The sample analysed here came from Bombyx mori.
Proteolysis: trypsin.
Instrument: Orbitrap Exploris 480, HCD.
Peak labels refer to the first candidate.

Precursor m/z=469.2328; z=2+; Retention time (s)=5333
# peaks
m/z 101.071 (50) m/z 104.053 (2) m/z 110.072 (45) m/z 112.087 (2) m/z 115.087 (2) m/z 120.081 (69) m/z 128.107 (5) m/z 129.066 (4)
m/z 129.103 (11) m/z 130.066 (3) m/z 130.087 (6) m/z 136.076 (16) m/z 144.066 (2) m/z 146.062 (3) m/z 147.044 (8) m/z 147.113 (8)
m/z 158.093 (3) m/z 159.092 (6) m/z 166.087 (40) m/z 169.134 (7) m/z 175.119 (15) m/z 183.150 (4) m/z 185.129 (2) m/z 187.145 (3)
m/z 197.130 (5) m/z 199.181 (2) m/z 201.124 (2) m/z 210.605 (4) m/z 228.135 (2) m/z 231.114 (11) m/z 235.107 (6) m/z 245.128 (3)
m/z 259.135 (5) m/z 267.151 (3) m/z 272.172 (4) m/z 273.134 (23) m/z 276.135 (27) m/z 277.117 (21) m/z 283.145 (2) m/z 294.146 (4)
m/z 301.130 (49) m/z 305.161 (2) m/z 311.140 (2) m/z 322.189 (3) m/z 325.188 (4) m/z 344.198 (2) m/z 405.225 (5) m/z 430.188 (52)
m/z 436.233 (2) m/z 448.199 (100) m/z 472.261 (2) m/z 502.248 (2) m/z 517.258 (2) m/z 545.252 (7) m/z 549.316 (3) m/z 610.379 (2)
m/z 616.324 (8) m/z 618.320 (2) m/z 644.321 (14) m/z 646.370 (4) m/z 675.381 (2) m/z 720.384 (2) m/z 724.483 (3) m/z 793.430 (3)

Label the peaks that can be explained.
166.09,y1
294.15,y2
301.13,b2
448.20,b3
545.25,b4
644.32,b5
276.14,y2-H2O
277.12,y2-NH3
430.19,b3-H2O
273.13,a2
517.26,a4
616.32,a5
169.13,PV-CO internal
197.13,PV internal
228.14,VQ internal
245.13,FP internal
283.15,YF-CO internal
311.14,YF internal
325.19,PVQ internal
344.20,FPV internal
101.07,imm. Q
110.07,imm. H
120.08,imm. F
136.08,imm. Y

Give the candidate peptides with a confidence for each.
HYFPVQF [fairly confident]

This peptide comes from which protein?
30K protein 8 (100146102, H9J4M4), residues 97 to 103 (shared; other genes: 1).